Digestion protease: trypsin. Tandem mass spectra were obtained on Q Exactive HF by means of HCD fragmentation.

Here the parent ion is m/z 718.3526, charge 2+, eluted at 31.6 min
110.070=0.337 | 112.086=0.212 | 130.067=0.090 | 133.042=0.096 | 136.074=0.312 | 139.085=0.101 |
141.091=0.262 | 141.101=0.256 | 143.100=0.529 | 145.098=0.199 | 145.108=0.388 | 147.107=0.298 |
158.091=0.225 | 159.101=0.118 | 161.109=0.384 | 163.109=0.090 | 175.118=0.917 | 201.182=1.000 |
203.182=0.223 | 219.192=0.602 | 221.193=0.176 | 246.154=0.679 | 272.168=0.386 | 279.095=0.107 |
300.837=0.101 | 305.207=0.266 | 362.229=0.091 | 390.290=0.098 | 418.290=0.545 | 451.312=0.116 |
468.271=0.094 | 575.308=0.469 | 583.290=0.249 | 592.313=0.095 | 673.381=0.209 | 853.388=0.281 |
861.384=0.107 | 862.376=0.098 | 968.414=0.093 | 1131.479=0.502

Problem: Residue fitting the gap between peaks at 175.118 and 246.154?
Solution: For a gap of 71.036, the match is alanine (A), with residue mass 71.037.

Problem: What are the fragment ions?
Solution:
ion	m/z
y1 +R	175.118
y2 +A	246.154
y5 +VTE	575.308
y8 +DYD	968.414
b1 +[iTRAQ8plex]-Y	468.271
b4 +DYD	861.384
y1-NH3	158.091
immonium R-NH3	112.086
immonium Y	136.074
cleaved tag	305.207

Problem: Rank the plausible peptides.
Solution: [iTRAQ8plex]-YDYDVTEAR (98%)

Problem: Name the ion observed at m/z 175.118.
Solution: m/z 175.118 is y1: the last residue (R), charge 1+.

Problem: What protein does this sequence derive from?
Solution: Eukaryotic translation elongation factor 2 (eEF2, P13060), residues 625 to 633.

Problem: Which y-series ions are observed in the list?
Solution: y1, y2, y5 and y8.

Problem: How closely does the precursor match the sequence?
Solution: The calculated m/z is 718.3540, so the error is -1.9 ppm.